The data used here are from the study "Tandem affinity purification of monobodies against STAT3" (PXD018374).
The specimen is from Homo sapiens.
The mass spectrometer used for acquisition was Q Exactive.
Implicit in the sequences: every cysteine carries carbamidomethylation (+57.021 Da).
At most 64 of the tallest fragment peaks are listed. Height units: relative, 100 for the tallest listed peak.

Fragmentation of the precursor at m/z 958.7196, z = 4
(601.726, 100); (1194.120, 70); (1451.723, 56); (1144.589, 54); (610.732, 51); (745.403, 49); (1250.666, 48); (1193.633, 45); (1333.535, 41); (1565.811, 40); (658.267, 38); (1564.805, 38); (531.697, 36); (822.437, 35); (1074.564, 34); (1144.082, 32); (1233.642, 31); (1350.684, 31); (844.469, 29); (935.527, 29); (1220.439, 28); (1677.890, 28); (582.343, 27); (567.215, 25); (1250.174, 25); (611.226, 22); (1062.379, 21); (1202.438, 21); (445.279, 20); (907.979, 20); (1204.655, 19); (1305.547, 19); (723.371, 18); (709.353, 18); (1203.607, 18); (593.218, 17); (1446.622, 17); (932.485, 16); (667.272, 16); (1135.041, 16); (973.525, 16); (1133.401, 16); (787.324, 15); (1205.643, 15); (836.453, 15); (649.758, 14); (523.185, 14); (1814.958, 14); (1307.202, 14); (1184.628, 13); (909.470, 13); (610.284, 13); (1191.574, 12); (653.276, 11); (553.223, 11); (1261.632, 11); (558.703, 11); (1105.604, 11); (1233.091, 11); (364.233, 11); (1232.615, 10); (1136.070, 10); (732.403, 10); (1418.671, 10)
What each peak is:
ion	m/z
internal LHL	364.23
y4	445.28
b10-NH3(2+)	523.19
b10(2+)	531.70
b11-NH3(2+)	558.70
b11(2+)	567.22
y5	582.34
b12-H2O(2+)	601.73
b12(2+)	610.73
b12(2+)+i	611.23
b13-H2O(2+)	658.27
b13(2+)	667.27
y6	745.40
b8	787.32
y7	844.47
y15(2+)	907.98
y8	973.53
b10	1062.38
y9	1074.56
b11	1133.40
y19(2+)	1144.08
y19(2+)+i	1144.59
y20-H2O(2+)	1184.63
b32(3+)	1191.57
y20(2+)	1193.63
y20(2+)+i	1194.12
b12-H2O	1202.44
y10	1203.61
b12	1220.44
b23-H2O(2+)	1232.62
b23-NH3(2+)	1233.09
y21(2+)	1250.17
y21(2+)+i	1250.67
a13	1305.55
b13	1333.54
y11	1350.68
b14	1446.62
y12	1451.72
y13	1564.81
y13+i	1565.81
y14	1677.89
y15	1814.96
Putative IDs:
1. CGNGGRANCDASLIVTEELHLITFETEVYHQGLK - near certain, 99%
Modifications: only the fixed ones
Monoisotopic mass: 3830.8356 Da
Mass error: +3.6 ppm
Backbone bonds with an ion: 20 of 33
Source protein: Signal transducer and activator of transcription 3 (STAT3, P40763)
Precursor neutral mass: 3830.849 Da